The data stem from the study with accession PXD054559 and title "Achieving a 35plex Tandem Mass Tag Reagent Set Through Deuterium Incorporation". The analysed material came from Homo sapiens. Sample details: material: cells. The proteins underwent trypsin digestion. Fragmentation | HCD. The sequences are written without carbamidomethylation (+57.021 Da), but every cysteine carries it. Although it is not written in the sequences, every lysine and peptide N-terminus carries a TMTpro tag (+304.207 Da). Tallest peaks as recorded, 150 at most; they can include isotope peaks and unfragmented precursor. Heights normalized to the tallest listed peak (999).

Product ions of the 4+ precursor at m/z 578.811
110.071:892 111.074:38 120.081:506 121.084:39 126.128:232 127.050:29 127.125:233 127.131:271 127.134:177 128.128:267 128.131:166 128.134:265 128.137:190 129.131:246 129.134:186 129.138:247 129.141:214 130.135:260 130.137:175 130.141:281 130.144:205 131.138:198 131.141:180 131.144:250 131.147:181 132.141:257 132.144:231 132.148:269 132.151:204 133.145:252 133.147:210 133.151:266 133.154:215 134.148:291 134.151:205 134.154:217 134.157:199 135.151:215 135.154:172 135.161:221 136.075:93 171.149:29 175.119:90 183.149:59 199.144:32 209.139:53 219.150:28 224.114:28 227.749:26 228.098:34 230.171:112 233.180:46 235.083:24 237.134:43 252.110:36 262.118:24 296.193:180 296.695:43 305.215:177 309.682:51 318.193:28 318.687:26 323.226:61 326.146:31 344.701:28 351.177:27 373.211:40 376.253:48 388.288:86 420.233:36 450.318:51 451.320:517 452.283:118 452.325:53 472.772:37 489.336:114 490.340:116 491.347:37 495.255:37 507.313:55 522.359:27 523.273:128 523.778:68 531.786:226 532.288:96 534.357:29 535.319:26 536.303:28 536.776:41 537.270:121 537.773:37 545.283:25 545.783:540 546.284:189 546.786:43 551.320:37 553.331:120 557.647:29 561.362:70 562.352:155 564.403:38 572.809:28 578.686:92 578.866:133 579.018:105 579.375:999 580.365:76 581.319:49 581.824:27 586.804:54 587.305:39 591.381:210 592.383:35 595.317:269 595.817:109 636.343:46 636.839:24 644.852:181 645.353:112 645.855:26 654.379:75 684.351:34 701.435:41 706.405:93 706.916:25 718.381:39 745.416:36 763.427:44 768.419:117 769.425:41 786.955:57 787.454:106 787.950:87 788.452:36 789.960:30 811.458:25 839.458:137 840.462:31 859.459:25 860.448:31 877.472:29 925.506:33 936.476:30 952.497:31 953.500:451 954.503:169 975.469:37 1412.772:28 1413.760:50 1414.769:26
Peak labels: y1 (451.320); y2 (534.357); y3 (591.381); y3^2 (296.193); y4 (706.405); y5 (763.427); y6 (877.472); b1 (452.283); b2 (553.331); b3 (654.379); b4 (768.419); b5 (839.458); b6 (953.500); b7^2 (545.783); b8^2 (595.317); b9^2 (644.852); b10^2 (718.381); y4-18^2 (344.701); y5-18 (745.416); y5-18^2 (373.211); y6-18 (859.459); y6-17 (860.448); b2-18 (535.319); b6-17 (936.476); b7-18^2 (536.776); b7-17^2 (537.270); b8-17^2 (586.804); b9-17^2 (636.343); a5 (811.458); a6 (925.506); int VV-28 (171.149); int VV (199.144); int HV-28 (209.139); int NH-28 (224.114); int HV (237.134); int NH (252.110); int FN (262.118); int NHV (351.177); imm. H (110.071); imm. F (120.081); intact tag (305.215); reporter ion (126.128); reporter ion (127.125); reporter ion (127.131); reporter ion (127.134); reporter ion (128.128); reporter ion (128.131); reporter ion (128.134); reporter ion (128.137); reporter ion (129.131); reporter ion (129.134); reporter ion (129.138); reporter ion (129.141); reporter ion (130.135); reporter ion (130.137); reporter ion (130.141); reporter ion (130.144); reporter ion (131.138); reporter ion (131.141); reporter ion (131.144); reporter ion (131.147); reporter ion (132.141); reporter ion (132.144); reporter ion (132.148); reporter ion (132.151); reporter ion (133.145); reporter ion (133.147); reporter ion (133.151); reporter ion (133.154); reporter ion (134.148); reporter ion (134.151); reporter ion (134.154); reporter ion (134.157); reporter ion (135.151); reporter ion (135.154); reporter ion (135.161); imm. H M+1 (111.074); imm. F M+1 (121.084); y3^2 M+1 (296.695); y1 M+1 (452.325); b7-17^2 M+1 (537.773); b7^2 M+1 (546.284); b7^2 M+2 (546.786); b8-17^2 M+1 (587.305); y3 M+1 (592.383); b8^2 M+1 (595.817); b9-17^2 M+1 (636.839); b9^2 M+1 (645.353); b9^2 M+2 (645.855); b4 M+1 (769.425); b5 M+1 (840.462); b6 M+1 (954.503)
Proposed peptides:
  FTTNANHVVFNGDGT[Dehydrated]K, fairly high, 90%
Modified residues: dehydration on T15 | Monoisotopic mass: 2311.2206 Da | Share of listed intensity explained: 77% | Bond coverage: 15 of 15 | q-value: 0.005 | Protein: WD repeat and HMG-box DNA-binding protein 1 (WDHD1, O75717) | Protein positions: 93-108 | Organism: Homo sapiens | Neutral mass: 2311.215 Da | Order not shown by the fragments: none